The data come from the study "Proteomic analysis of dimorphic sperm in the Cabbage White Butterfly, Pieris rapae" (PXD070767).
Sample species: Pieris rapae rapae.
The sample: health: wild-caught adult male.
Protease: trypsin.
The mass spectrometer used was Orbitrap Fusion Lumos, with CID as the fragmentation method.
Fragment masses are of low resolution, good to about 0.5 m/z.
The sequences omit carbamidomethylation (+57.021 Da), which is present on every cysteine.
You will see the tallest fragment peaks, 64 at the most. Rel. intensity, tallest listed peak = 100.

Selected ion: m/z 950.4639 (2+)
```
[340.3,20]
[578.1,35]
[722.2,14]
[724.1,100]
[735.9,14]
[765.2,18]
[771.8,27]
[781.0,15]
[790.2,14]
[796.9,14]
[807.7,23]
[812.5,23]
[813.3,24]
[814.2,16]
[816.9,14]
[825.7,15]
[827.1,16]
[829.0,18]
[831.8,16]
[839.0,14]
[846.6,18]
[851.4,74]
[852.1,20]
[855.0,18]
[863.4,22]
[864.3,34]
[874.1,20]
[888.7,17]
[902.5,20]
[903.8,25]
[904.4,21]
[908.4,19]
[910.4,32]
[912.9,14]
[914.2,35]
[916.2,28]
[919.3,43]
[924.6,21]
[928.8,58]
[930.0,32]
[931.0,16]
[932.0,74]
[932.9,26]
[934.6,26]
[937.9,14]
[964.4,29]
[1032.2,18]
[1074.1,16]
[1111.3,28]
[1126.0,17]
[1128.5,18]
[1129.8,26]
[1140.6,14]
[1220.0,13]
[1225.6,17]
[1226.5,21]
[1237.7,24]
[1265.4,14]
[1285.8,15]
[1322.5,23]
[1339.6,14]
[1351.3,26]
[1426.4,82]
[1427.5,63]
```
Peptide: FGVAVSNNFICLSQMGR
Reliability: fairly high, 90%
Competing matches: none close
Mods: only the fixed ones
Chemical formula: C82H130N24O24S2
Calculated monoisotopic mass: 1898.9131 Da
Matched intensity: 25%
Backbone bonds with an ion: 7 of 16
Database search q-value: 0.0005
Residues whose order the peaks leave open: F1-V5, C11-L12, S13-R17
Labelled peaks:
mz,ion
578.1,y5
851.4,y7
919.3,b9-NH3
964.4,y8
1111.3,y9
1225.6,y10
1322.5,b12
1339.6,y11
1426.4,y12
1427.5,y12 M+1